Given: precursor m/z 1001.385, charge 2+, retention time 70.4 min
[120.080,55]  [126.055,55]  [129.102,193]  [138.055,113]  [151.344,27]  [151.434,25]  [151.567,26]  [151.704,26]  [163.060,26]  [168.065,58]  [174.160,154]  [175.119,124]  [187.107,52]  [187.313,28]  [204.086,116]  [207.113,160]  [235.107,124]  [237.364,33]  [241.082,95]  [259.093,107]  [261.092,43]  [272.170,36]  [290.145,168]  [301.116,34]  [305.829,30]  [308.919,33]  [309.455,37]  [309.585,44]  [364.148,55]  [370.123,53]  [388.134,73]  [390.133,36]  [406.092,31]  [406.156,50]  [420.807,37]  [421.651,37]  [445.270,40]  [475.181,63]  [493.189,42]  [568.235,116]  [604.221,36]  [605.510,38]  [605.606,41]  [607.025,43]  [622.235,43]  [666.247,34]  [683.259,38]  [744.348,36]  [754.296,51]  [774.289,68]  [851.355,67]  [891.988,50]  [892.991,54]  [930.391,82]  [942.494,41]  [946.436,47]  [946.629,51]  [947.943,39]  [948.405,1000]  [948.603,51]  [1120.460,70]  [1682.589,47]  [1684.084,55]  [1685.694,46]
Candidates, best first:
#1 SFEEEMEGDPPADYDDR	very high, 99%
Modifications: none | Cleavages seen: 12 of 16 | From protein: Exostosin-like 3 (EXTL3, O43909) | Location: 362-378 | Taxon: Homo sapiens | Precursor neutral mass: 2000.755 Da | Residues the ladder does not order: S1-F2, M6-E7, G8-D9, Y14-D15
Peak assignments: 948.405 y8; 290.145 y2; 207.113 a2; 175.119 y1; 235.107 b2; 568.235 y4; 259.093 int. EE; 241.082 int. EE-H2O; 930.391 y8-H2O; 388.134 int. EEE; 1120.460 y10; 851.355 y7; 475.181 b4-H2O; 364.148 b3; 120.080 immonium F; 370.123 int. EEE-H2O; 754.296 y6; 261.092 int. EM; 622.235 b5; 493.189 b4; 683.259 y5; 604.221 b5-H2O; 390.133 int. EEM

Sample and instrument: The sample material stems from Homo sapiens. Sample conditions: strain: HEK 293 Jump In T-REx; material: cells; genotype: overexpression of strep-HA-tagged SLC15A3; treatment: doxycycline induction; dose: 1 µg/mL doxycycline; time: 24 h induction; medium: high-glucose DMEM with 10% FBS; extract: StrepTactin affinity purification. Protein cleavage by trypsin. The peptide ions were fragmented by HCD; the mass spectrometer was Q Exactive.